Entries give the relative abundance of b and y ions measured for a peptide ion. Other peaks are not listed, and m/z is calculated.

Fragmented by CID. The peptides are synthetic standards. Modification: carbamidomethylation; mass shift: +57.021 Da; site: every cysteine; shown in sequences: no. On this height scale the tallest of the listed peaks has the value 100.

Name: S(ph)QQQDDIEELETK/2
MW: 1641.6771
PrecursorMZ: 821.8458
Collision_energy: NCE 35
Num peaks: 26
248.160 14 y2
296.064 8 b2
374.690 2 y6++
377.203 44 y3
424.123 15 b3
431.232 1 y7++
490.287 59 y4
546.259 1 y9++
552.181 19 b4
619.330 54 y5
667.208 10 b5
674.317 67 y11++
738.347 4 y12++
748.372 100 y6
782.235 7 b6
861.456 22 y7
895.319 10 b7
976.483 31 y8
1024.362 9 b8
1091.510 73 y9
1153.405 14 b9
1219.569 85 y10
1266.489 14 b10
1347.627 17 y11
1395.531 18 b11
1496.579 4 b12

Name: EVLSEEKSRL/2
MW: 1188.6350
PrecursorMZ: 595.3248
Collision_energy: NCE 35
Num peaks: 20
229.118 14 b2
288.203 4 y2
316.690 3 y5++
342.202 4 b3
375.235 21 y3
381.211 2 y6++
424.727 34 y7++
429.234 2 b4
481.269 100 y8++
503.330 27 y4
529.777 68 b9++
530.803 27 y9++
558.277 2 b5
632.373 33 y5
687.320 4 b6
761.415 23 y6
815.415 2 b7
848.447 57 y7
902.447 2 b8
961.531 27 y8

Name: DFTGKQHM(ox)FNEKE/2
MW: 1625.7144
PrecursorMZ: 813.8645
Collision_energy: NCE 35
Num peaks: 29
263.103 2 b2
276.155 6 y2
339.166 2 b6++
364.150 3 b3
405.198 4 y3
421.172 2 b4
481.213 45 b8++
519.241 9 y4
539.735 1 y8++
549.267 3 b5
554.748 3 b9++
603.782 4 y9++
611.769 3 b10++
632.293 14 y10++
666.309 26 y5
676.290 24 b11++
677.325 12 b6
682.817 21 y11++
740.338 100 b12++
756.351 73 y12++
950.404 17 y7
961.420 10 b8
1078.462 7 y8
1108.488 11 b9
1206.557 3 y9
1222.531 6 b10
1263.579 3 y10
1351.574 15 b11
1364.626 1 y11

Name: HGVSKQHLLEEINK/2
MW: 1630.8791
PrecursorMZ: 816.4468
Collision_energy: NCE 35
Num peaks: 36
261.156 10 y2
294.156 9 b3
374.240 13 y3
381.188 6 b4
429.750 3 y7++
444.246 4 b8++
498.280 2 y8++
500.788 4 b9++
503.282 34 y4
509.283 14 b5
562.309 3 y9++
565.309 9 b10++
626.356 3 y10++
629.831 33 b11++
632.325 19 y5
637.342 8 b6
669.872 9 y11++
686.373 34 b12++
719.407 19 y12++
743.394 100 b13++
745.409 34 y6
747.917 68 y13++
774.401 21 b7
858.493 17 y7
887.485 28 b8
995.552 36 y8
1000.569 32 b9
1123.611 18 y9
1129.611 36 b10
1251.706 10 y10
1258.654 28 b11
1338.738 24 y11
1371.738 27 b12
1437.806 7 y12
1485.781 1 b13
1494.828 2 y13

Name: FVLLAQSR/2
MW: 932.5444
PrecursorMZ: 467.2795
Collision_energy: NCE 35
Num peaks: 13
247.144 42 b2
262.151 6 y2
344.211 11 y6++
360.228 32 b3
390.210 13 y3
461.247 42 y4
473.312 3 b4
544.349 9 b5
574.331 32 y5
672.408 3 b6
687.415 100 y6
759.440 1 b7
786.483 1 y7

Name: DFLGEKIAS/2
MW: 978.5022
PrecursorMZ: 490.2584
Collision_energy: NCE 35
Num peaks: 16
177.087 9 y2
263.103 60 b2
359.211 10 y7++
376.187 42 b3
402.219 2 b7++
418.266 16 y4
432.745 3 y8++
433.208 15 b4
437.737 40 b8++
547.309 11 y5
562.251 11 b5
604.330 100 y6
690.346 4 b6
717.414 64 y7
803.430 32 b7
874.467 44 b8

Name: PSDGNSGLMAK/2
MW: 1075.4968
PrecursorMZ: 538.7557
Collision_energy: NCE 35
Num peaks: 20
185.092 16 b2
218.150 13 y2
300.119 15 b3
349.190 19 y3
357.140 5 b4
446.713 3 y9++
462.274 6 y4
471.183 7 b5
490.229 5 y10++
519.296 22 y5
558.215 2 b6
606.328 30 y6
615.237 2 b7
720.371 14 y7
728.321 8 b8
777.392 44 y8
859.361 7 b9
892.419 100 y9
930.399 11 b10
979.451 82 y10